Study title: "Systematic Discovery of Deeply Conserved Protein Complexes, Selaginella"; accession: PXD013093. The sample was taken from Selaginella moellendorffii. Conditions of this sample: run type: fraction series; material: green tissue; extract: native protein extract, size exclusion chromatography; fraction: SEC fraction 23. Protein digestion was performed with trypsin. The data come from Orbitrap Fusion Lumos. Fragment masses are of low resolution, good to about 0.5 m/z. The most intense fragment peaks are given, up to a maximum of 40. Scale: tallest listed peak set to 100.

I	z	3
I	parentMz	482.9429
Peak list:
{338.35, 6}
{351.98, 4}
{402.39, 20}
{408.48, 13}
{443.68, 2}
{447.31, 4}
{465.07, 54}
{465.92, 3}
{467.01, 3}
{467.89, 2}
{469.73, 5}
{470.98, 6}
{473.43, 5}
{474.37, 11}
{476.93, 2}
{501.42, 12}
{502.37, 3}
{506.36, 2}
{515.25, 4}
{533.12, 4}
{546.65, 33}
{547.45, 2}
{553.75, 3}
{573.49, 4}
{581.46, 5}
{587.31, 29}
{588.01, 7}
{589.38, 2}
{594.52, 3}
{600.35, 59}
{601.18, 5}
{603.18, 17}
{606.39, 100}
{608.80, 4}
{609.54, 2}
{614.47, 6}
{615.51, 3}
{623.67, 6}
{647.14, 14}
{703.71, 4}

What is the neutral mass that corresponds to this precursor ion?
The neutral mass is 1445.807 Da, from (m/z − 1.00728) × 3.

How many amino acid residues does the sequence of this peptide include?
Its length is 12 residues.

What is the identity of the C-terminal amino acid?
It is arginine (R).

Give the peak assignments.
408.48	y7++
465.07	y8++
546.65	y9++
603.18	y10++
402.39	y10+++

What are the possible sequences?
EILYLLAVGHYR (confidence 0.98)

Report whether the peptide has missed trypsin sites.
None were missed.

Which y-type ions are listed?
y7, y8, y9 and y10.

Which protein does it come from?
Mitochondrial fission 1 protein (SELMODRAFT_131532, D8T3Z0), residues 85 to 96 (not unique: other genes encoding it, 1).